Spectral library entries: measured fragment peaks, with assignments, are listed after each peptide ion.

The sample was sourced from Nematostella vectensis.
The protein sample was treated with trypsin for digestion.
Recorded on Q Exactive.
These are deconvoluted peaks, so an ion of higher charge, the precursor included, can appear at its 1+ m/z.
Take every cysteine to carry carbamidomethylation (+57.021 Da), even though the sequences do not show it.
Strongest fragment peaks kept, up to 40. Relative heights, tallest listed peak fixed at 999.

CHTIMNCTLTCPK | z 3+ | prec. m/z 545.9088
[
120.081 = 250,
129.102 = 586 [y1-H2O],
130.086 = 177 [y1-NH3],
133.043 = 403 [a1],
136.076 = 170,
147.113 = 319 [y1],
157.134 = 198,
159.092 = 126,
185.128 = 122,
187.144 = 192,
226.155 = 141 [y2-H2O],
242.150 = 191,
244.166 = 851 [y2],
246.091 = 103 [MN internal],
262.086 = 121 [CT internal],
298.097 = 439 [b2],
357.160 = 106,
381.133 = 143 [b3-H2O],
399.144 = 375 [b3],
404.196 = 467 [y3],
494.219 = 258 [b4-H2O],
505.246 = 945 [y4],
512.227 = 432 [b4],
536.345 = 277,
536.839 = 246,
569.295 = 232,
618.328 = 999 [y5],
643.268 = 486 [b5],
669.362 = 186,
719.375 = 591 [y6],
757.314 = 285 [b6],
770.385 = 190,
777.262 = 143,
822.281 = 150,
826.333 = 276,
879.406 = 111 [y7],
887.460 = 138,
1091.574 = 412,
1279.530 = 188,
1509.673 = 147
]
Confidence: 0.99